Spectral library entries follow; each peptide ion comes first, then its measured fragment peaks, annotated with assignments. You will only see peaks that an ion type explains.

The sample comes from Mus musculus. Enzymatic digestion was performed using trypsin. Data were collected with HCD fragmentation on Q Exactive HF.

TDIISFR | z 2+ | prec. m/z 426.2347
  peak 120.0809 / 72 imm. F
  peak 158.0923 / 11 y1-17
  peak 175.1189 / 43 y1
  peak 189.0863 / 30 a2
  peak 217.0815 / 47 b2
  peak 305.1609 / 13 y2-17
  peak 322.1878 / 8 y2
  peak 392.1916 / 12 y3-17
  peak 409.2183 / 58 y3
  peak 522.3033 / 100 y4
  peak 635.3873 / 67 y5
  peak 750.4146 / 17 y6
ID confidence: secure, 99%